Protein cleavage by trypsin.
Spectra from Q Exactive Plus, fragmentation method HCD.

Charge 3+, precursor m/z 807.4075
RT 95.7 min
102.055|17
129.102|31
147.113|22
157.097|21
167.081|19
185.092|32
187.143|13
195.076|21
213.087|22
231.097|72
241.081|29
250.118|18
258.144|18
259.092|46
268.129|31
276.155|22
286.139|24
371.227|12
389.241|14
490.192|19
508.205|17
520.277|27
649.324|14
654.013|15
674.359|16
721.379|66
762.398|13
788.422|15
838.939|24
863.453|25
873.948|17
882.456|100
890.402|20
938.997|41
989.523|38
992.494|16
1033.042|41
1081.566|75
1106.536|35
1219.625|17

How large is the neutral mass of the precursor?
2419.201 Da, which is the difference m/z − 1.00728 multiplied by 3.

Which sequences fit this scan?
EEPSTLSTLDKLNETLEMLEK
Chance of being right: 0.99

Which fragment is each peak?
m/z 102.055: a1
m/z 129.102: y1-H2O
m/z 147.113: y1
m/z 157.097: internal PS-CO
m/z 167.081: internal PS-H2O
m/z 185.092: internal PS
m/z 231.097: a2
m/z 241.081: b2-H2O
m/z 258.144: y2-H2O
m/z 259.092: b2
m/z 268.129: internal PST-H2O
m/z 276.155: y2
m/z 286.139: internal PST
m/z 371.227: y3-H2O
m/z 389.241: y3
m/z 520.277: y4
m/z 649.324: y5
m/z 674.359: y11²⁺
m/z 721.379: y19³⁺
m/z 762.398: y6
m/z 788.422: y13²⁺
m/z 838.939: y14²⁺
m/z 863.453: y7
m/z 873.948: y15-NH3²⁺
m/z 882.456: y15²⁺
m/z 938.997: y16²⁺
m/z 989.523: y17²⁺
m/z 992.494: y8
m/z 1033.042: y18²⁺
m/z 1081.566: y19²⁺
m/z 1106.536: y9
m/z 1219.625: y10